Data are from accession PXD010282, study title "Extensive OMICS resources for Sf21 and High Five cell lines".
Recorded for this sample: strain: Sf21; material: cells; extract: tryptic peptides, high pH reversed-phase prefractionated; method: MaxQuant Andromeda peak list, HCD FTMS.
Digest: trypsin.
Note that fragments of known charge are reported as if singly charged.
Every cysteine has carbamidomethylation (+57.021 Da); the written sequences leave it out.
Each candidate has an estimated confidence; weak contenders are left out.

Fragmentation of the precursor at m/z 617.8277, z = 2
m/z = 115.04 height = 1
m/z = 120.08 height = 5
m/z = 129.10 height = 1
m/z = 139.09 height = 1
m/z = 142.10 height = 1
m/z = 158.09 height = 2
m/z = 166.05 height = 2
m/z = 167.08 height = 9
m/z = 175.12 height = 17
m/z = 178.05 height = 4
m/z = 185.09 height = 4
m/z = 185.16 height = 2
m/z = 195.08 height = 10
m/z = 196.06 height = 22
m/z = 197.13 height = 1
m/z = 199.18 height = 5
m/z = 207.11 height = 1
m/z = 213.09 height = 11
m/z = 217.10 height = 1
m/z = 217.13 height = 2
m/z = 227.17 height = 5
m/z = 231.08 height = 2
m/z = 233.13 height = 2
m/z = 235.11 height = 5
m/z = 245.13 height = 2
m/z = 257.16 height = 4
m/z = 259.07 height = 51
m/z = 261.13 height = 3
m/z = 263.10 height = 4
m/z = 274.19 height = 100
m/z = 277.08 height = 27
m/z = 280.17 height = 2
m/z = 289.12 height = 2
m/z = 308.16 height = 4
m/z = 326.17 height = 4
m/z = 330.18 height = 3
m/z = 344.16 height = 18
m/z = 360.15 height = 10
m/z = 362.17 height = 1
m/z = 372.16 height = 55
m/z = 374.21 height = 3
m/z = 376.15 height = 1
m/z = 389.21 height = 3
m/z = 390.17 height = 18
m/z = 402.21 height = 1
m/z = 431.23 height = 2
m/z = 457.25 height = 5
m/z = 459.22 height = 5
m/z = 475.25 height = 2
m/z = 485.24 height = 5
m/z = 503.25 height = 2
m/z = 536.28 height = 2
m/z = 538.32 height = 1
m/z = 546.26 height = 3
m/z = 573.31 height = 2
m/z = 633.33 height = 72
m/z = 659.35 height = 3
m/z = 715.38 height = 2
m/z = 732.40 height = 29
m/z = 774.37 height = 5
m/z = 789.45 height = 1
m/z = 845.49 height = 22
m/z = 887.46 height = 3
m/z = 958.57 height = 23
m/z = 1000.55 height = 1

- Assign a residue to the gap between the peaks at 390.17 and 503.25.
  Gap 113.08: leucine or isoleucine (L/I), residue mass 113.08.

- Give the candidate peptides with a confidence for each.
  EM(ox)LLVPFDVR
Posterior probability: 0.99

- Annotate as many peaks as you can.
  274.19 → y2
633.33 → y5
372.16 → b3-18
259.07 → b2-18
732.40 → y6
277.08 → b2
958.57 → y8
845.49 → y7
390.17 → b3
175.12 → y1
213.09 → b2-64
360.15 → internal-PFD
235.11 → internal-FD-28
485.24 → b4-18
227.17 → internal-LL
199.18 → internal-LL-28
459.22 → internal-VPFD
120.08 → Imm-F
326.17 → b3-64
263.10 → internal-FD
257.16 → y2-17
261.13 → internal-M(ox)L
389.21 → y3
374.21 → internal-M(ox)LL
158.09 → y1-17
503.25 → b4
217.13 → internal-PF-28
233.13 → internal-M(ox)L-28
475.25 → a4
245.13 → internal-PF
536.28 → y4
715.38 → y6-17
538.32 → b5-64
197.13 → internal-VP
362.17 → a3

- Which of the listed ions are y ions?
  y1, y2, y3, y4, y5, y6, y7 and y8.